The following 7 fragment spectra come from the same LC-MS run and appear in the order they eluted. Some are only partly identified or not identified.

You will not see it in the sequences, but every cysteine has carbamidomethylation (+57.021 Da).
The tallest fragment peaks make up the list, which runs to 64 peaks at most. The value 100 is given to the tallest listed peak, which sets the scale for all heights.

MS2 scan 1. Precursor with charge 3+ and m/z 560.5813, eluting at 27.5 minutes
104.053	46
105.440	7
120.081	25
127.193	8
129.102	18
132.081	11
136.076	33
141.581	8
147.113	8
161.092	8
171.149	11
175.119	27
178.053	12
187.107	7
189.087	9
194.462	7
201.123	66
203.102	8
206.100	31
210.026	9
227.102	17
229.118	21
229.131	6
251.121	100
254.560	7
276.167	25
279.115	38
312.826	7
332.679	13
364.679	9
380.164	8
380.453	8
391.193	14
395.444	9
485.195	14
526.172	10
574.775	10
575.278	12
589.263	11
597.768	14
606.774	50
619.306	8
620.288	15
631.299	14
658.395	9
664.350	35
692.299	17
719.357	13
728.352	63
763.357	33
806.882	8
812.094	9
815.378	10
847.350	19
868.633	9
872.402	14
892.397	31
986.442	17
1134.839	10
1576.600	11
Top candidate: MFTSPENGSPAM[Oxidation]THR isolated at M+1 [95%]
Modified residues: oxidation on M12 | Molecular formula: C69H107N21O24S2 | Intensity explained: 52% | Bonds covered: 9 of 14
Interpreted peaks: 251.121 = a(2), 728.352 = y(6), 606.774 = y(11) 2+, 104.053 = immonium M, 279.115 = b(2), 664.350 = y(6)-CH4SO, 175.119 = y(1), 120.081 = immonium F, 692.299 = y(13)-NH3 2+, 227.102 = internal PE, 986.442 = y(9), 597.768 = y(11)-H2O 2+, 872.402 = y(8), 631.299 = y(5), 485.195 = internal PENGS, 332.679 = y(6)-CH4SO 2+, 575.278 = y(11)-CH4SO 2+ iso1, 815.378 = y(7), 574.775 = y(11)-CH4SO 2+, 189.087 = internal TS, 364.679 = y(6) 2+, 161.092 = internal TS-CO, 380.164 = b(3)

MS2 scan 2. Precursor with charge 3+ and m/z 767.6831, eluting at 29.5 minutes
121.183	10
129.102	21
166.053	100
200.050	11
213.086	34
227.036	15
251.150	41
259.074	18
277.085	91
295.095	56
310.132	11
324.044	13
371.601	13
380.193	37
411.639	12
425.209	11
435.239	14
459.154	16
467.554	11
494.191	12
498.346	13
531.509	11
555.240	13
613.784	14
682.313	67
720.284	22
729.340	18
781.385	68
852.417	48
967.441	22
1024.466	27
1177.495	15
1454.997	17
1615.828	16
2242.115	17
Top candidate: LHESSGAVAN[Deamidated]GVEEKAPEAQEM[Oxidation] isolated at M+1 [90%]
Modified residues: deamidation on N10 and oxidation on M22 | Molecular formula: C94H150N26O39S | Intensity explained: 66% | Bonds covered: 12 of 21
Interpreted peaks: 166.053 = y(1), 277.085 = y(2)-H2O, 781.385 = b(8), 682.313 = b(7), 295.095 = y(2), 852.417 = b(9), 251.150 = b(2), 380.193 = b(3), 1024.466 = b(11), 720.284 = y(6), 967.441 = b(10), 1177.495 = y(10), 555.240 = internal PEAQE, 494.191 = y(4)

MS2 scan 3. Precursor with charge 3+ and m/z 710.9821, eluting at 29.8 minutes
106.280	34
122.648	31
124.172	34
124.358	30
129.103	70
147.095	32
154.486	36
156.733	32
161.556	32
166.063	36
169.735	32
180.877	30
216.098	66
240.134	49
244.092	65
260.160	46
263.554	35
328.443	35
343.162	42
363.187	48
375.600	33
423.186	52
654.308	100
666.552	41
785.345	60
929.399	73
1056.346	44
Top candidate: NEVQKPSSSEDGSMGSFSEK isolated at M+1 [90%]
Modified residues: none | Molecular formula: C86H136N24O37S | Intensity explained: 43% | Bonds covered: 6 of 19
Interpreted peaks: 654.308 = y(6), 929.399 = y(9), 129.103 = y(1)-H2O, 216.098 = a(2), 244.092 = b(2), 785.345 = y(7), 363.187 = y(3), 343.162 = b(3)

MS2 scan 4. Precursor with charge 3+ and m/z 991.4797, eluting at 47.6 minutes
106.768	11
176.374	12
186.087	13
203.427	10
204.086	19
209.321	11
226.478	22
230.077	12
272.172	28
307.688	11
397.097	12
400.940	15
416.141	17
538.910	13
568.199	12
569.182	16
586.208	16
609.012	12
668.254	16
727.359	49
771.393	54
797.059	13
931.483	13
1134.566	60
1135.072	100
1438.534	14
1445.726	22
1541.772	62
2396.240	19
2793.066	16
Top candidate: ANDDSTVPLTGSAAEPPVTSEGTAVGHHPR isolated at M+2 [60%]
Interpreted peaks: 1135.072 = y(23) 2+ iso1, 1541.772 = y(15), 1134.566 = y(23) 2+, 771.393 = y(15) 2+, 272.172 = y(2), 416.141 = b(4), 586.208 = b(6)-H2O, 186.087 = b(2), 931.483 = y(9)

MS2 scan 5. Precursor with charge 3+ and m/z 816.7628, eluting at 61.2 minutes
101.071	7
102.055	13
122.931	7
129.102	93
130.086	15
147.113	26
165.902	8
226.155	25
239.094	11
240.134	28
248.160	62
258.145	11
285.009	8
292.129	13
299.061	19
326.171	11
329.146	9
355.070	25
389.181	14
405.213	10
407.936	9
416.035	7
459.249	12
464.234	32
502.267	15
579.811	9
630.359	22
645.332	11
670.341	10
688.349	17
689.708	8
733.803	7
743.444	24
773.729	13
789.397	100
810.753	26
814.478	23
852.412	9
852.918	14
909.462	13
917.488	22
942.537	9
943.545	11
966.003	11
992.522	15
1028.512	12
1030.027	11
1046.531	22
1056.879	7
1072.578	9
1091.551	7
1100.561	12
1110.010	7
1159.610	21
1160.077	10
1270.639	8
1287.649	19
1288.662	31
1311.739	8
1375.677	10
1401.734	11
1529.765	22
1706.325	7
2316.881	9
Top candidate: KPYQLIAQESEIEKPIDSETK isolated at M+2 [95%]
Modified residues: none | Molecular formula: C108H176N26O38 | Intensity explained: 73% | Bonds covered: 14 of 20
Interpreted peaks: 789.397 = y(7), 129.102 = y(1)-H2O, 248.160 = y(2), 464.234 = y(4), 1288.662 = y(11), 240.134 = internal EK-H2O, 147.113 = y(1), 226.155 = b(2), 743.444 = b(6), 814.478 = b(7), 1529.765 = b(13), 1046.531 = y(9), 917.488 = y(8), 630.359 = b(5), 1159.610 = y(10), 1287.649 = b(11), 688.349 = y(12) 2+, 130.086 = y(1)-NH3, 502.267 = internal PYQL, 389.181 = internal PYQ, 852.918 = y(15) 2+ iso1, 102.055 = immonium E, 292.129 = internal YQ, 1028.512 = y(9)-H2O, 459.249 = y(8) 2+, 943.545 = b(8) iso1, 258.145 = internal EK, 326.171 = internal PID, 1375.677 = y(12), 405.213 = internal YQL, 852.412 = y(15) 2+, 942.537 = b(8), 329.146 = internal AQE, 579.811 = b(10) 2+, 1270.639 = b(11)-NH3, 1091.551 = b(19)-NH3 2+, 101.071 = immonium Q

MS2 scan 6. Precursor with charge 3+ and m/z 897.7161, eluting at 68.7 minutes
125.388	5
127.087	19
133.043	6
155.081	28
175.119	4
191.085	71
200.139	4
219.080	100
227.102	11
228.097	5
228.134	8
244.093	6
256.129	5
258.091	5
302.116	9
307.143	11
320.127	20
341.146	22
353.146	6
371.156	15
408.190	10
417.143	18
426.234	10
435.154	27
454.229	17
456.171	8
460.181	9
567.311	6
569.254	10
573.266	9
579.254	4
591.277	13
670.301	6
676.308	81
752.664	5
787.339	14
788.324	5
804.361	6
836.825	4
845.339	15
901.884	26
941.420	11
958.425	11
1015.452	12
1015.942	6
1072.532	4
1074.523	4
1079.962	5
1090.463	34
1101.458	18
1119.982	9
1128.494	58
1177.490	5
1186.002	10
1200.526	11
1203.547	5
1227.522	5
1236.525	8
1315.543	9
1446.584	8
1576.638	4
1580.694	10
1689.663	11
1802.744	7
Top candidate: M[Oxidation]ATDPENIINEMDVCHQPGNTCK isolated at M+1 [99%]
Modified residues: oxidation on M1 | Molecular formula: C107H172N32O41S4 | Intensity explained: 81% | Bonds covered: 19 of 22
Interpreted peaks: 219.080 = b(2), 676.308 = y(6), 191.085 = a(2), 1128.494 = y(19) 2+, 155.081 = b(2)-CH4SO, 435.154 = b(4), 901.884 = y(15) 2+, 341.146 = internal PEN, 320.127 = b(3), 417.143 = b(4)-H2O, 1101.458 = y(9), 454.229 = internal PENI, 371.156 = b(4)-CH4SO, 845.339 = y(14) 2+, 787.339 = y(7)-NH3, 1015.452 = y(17) 2+, 1200.526 = y(10), 227.102 = internal PE, 958.425 = y(16) 2+, 307.143 = y(2), 1689.663 = y(14), 941.420 = y(8), 1186.002 = y(20) 2+, 408.190 = y(3), 1315.543 = y(11), 302.116 = b(3)-H2O, 1119.982 = y(19)-NH3 2+, 1236.525 = y(21) 2+, 1446.584 = y(12), 228.134 = internal NI, 456.171 = internal DPEN, 1802.744 = y(15), 244.093 = internal EN, 804.361 = y(7), 567.311 = internal PENII, 133.043 = immonium C(cam), 1079.962 = y(18) 2+, 1177.490 = y(20)-NH3 2+, 256.129 = b(3)-CH4SO, 788.324 = y(13) 2+, 1227.522 = b(11)-NH3, 836.825 = y(14)-NH3 2+, 200.139 = internal NI-CO, 579.254 = y(5)

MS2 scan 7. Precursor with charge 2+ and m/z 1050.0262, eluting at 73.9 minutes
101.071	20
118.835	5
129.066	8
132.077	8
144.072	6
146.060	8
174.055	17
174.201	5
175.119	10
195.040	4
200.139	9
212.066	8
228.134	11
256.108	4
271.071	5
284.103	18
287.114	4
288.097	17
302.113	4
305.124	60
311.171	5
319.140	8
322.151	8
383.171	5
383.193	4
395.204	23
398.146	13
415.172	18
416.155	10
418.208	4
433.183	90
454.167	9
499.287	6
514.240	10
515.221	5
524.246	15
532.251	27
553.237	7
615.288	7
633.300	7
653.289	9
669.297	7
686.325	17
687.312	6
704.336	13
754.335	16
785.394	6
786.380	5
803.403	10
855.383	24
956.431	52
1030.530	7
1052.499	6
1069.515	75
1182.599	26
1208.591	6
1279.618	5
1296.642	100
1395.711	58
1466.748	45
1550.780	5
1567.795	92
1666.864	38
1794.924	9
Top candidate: NW[Trp->Kynurenin]QVTAVNILTTTEEGYR [90%]
Modified residues: oxidation to kynurenine on W2 | Molecular formula: C91H143N25O32 | Intensity explained: 85% | Bonds covered: 15 of 17
Interpreted peaks: 1296.642 = y(11), 1567.795 = y(14), 433.183 = b(3), 1069.515 = y(9), 305.124 = b(2), 1395.711 = y(12), 956.431 = y(8), 1466.748 = y(13), 1666.864 = y(15), 532.251 = b(4), 1182.599 = y(10), 855.383 = y(7), 395.204 = y(3), 101.071 = immonium Q, 415.172 = b(3)-H2O, 686.325 = b(6)-H2O, 288.097 = b(2)-NH3, 754.335 = y(6), 524.246 = y(4), 704.336 = b(6), 228.134 = internal QV, 416.155 = b(3)-NH3, 803.403 = b(7), 175.119 = y(1), 514.240 = b(4)-H2O, 653.289 = y(5), 200.139 = internal QV-CO, 1794.924 = y(16), 319.140 = internal W[Trp->Kynurenin]Q, 1030.530 = b(9), 615.288 = b(5)-H2O, 633.300 = b(5), 687.312 = b(6)-NH3, 785.394 = b(7)-H2O, 1279.618 = y(11)-NH3, 515.221 = b(4)-NH3, 786.380 = b(7)-NH3, 1550.780 = y(14)-NH3, 418.208 = internal W[Trp->Kynurenin]QV, 287.114 = b(2)-H2O

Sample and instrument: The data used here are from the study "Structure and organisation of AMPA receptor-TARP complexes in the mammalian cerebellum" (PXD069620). The biological source of the sample is Sus scrofa domesticus. Sample conditions: material: cerebellar synaptosome AMPA receptor complexes; treatment: GluA4 nanobody (Nb74) pull-down. The digestion used trypsin. How were the spectra acquired? On Q Exactive Plus, using HCD.